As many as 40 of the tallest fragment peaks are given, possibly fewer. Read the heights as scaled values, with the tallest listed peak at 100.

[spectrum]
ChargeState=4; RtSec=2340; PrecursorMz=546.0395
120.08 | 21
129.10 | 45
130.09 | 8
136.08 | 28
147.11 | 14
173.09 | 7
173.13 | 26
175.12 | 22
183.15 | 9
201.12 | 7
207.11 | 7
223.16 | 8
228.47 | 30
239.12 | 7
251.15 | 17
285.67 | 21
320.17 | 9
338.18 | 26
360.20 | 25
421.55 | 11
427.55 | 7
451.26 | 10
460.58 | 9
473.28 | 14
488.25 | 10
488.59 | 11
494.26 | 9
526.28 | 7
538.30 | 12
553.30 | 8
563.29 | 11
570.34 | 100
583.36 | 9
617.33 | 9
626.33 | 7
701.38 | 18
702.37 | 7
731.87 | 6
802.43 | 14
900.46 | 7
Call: SLHLSPQHITHQTMPIGQR, very high
Mods: none; Theoretical neutral mass: 2180.1273 Da; Intensity explained: 59%; Bond coverage: 11 of 18; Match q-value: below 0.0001; Protein: Zinc finger protein 62 homolog (ZFP62, Q8NB50); Observed mass: 2180.129 Da; Stretches of unproven order: S1-L2, L4-S5, P6-H8, I9-H11, G17-Q18
Explained peaks: 173.13 a2+, 175.12 y1+, 201.12 b2+, 223.16 int(LH-CO), 239.12 int(TH), 251.15 int(LH), 285.67 y5++, 320.17 b3-H2O+, 338.18 b3+, 360.20 y3+, 460.58 b12+++, 473.28 y4+, 494.26 b13+++, 538.30 b5+, 553.30 y5-NH3+, 570.34 y5+, 626.33 b11++, 701.38 y6+, 731.87 b13-H2O++, 802.43 y7+, 900.46 b8+

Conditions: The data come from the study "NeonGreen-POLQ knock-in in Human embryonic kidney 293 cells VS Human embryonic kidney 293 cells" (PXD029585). The analysed material came from Homo sapiens. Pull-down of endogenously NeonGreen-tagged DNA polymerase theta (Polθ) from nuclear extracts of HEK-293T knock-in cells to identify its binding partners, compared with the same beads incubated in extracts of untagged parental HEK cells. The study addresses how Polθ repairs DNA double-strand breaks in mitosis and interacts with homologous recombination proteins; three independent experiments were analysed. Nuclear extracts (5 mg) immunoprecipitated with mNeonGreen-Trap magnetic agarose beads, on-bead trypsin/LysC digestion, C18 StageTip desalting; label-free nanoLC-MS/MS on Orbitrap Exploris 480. The sample: strain: HEK-293T; material: nuclear extract; extract: mNeonGreen-Trap immunoprecipitation. Protease: trypsin. Which instrument and fragmentation? Orbitrap Exploris 480 and HCD.